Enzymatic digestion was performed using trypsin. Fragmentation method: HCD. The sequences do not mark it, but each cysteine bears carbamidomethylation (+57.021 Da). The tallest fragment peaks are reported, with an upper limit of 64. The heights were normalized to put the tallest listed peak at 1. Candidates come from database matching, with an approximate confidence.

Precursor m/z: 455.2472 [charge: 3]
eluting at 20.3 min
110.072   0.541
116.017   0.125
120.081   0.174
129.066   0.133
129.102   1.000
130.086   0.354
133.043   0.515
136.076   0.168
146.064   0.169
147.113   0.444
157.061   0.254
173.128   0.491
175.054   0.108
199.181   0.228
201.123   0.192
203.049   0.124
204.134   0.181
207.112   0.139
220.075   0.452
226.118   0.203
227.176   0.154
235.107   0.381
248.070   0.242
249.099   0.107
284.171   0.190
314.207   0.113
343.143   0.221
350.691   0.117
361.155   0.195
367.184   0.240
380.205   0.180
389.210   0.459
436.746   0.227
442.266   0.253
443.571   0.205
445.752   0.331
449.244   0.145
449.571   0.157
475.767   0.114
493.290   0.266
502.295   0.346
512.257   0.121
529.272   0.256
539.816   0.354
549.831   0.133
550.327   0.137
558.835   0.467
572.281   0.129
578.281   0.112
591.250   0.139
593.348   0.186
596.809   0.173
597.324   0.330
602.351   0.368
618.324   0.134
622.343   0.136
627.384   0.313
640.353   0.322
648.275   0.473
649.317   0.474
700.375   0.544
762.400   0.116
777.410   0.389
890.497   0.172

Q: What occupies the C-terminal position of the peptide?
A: K = lysine.

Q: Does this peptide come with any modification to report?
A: No, there is none to report.

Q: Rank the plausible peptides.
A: CSLLLHAREHK (0.99)

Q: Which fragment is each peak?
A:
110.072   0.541 [immonium H]
116.017   0.125 [?]
120.081   0.174 [?]
129.066   0.133 [?]
129.102   1.000 [y1-H2O]
130.086   0.354 [y1-NH3]
133.043   0.515 [a1]
136.076   0.168 [?]
146.064   0.169 [?]
147.113   0.444 [y1]
157.061   0.254 [?]
173.128   0.491 [int SL-CO]
175.054   0.108 [?]
199.181   0.228 [int LL-CO]
201.123   0.192 [int SL]
203.049   0.124 [?]
204.134   0.181 [?]
207.112   0.139 [y3++]
220.075   0.452 [a2]
226.118   0.203 [?]
227.176   0.154 [int LL]
235.107   0.381 [?]
248.070   0.242 [b2]
249.099   0.107 [?]
284.171   0.190 [y2]
314.207   0.113 [int SLL]
343.143   0.221 [b3-H2O]
350.691   0.117 [?]
361.155   0.195 [b3]
367.184   0.240 [?]
380.205   0.180 [y6-H2O++]
389.210   0.459 [y6++]
436.746   0.227 [y7-H2O++]
442.266   0.253 [?]
443.571   0.205 [?]
445.752   0.331 [y7++]
449.244   0.145 [precursor-H2O+++]
449.571   0.157 [precursor-NH3+++]
475.767   0.114 [?]
493.290   0.266 [y8-H2O++]
502.295   0.346 [y8++]
512.257   0.121 [?]
529.272   0.256 [?]
539.816   0.354 [?]
549.831   0.133 [y9-H2O++]
550.327   0.137 [y9-NH3++]
558.835   0.467 [y9++]
572.281   0.129 [?]
578.281   0.112 [?]
591.250   0.139 [?]
593.348   0.186 [y10-H2O++]
596.809   0.173 [?]
597.324   0.330 [?]
602.351   0.368 [y10++]
618.324   0.134 [?]
622.343   0.136 [y5-H2O]
627.384   0.313 [?]
640.353   0.322 [y5]
648.275   0.473 [?]
649.317   0.474 [?]
700.375   0.544 [?]
762.400   0.116 [?]
777.410   0.389 [y6]
890.497   0.172 [y7]